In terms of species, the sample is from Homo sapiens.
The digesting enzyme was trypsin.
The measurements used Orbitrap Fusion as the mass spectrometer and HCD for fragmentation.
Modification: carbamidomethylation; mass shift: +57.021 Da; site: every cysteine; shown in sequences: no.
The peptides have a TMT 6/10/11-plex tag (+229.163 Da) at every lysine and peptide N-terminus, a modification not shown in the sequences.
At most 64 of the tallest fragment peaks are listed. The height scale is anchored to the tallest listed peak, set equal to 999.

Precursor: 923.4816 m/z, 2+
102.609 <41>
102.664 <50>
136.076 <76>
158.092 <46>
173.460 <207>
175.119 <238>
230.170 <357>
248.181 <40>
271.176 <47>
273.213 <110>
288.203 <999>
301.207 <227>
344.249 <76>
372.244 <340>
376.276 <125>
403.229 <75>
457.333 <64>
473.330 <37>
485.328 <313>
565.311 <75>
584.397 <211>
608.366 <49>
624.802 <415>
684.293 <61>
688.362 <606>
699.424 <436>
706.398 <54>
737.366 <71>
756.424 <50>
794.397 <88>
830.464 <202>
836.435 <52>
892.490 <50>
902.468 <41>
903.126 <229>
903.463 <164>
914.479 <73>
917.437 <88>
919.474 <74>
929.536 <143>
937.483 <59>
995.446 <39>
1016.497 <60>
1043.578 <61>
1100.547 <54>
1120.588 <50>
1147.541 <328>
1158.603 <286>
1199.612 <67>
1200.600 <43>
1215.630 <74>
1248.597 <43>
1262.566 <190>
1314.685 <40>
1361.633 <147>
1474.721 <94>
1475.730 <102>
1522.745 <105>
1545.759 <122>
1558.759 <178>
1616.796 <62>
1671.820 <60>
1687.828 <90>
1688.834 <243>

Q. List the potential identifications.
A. AALVDMVNDGVEDLR, high, 99%

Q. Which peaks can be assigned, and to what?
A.
175.119: y1
288.203: y2
403.229: y3
688.362: y6
917.437: y8
1016.497: y9
1147.541: y10
1262.566: y11
1361.633: y12
1474.721: y13
1545.759: y14
301.207: b1
372.244: b2
485.328: b3
584.397: b4
699.424: b5
830.464: b6
929.536: b7
1043.578: b8
1158.603: b9
1215.630: b10
1314.685: b11
1558.759: b13
158.092: y1-NH3
271.176: y2-NH3
273.213: a1
344.249: a2
457.333: a3
914.479: prec-H2O^2
230.170: intact tag
1475.730: y13 13C

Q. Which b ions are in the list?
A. b1, b2, b3, b4, b5, b6, b7, b8, b9, b10, b11 and b13.

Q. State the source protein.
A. Glutathione S-transferase P (GSTP1, P09211), residues 87 to 101.

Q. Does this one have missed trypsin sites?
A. It has none.

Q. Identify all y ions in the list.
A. y1, y2, y3, y6, y8, y9, y10, y11, y12, y13 and y14.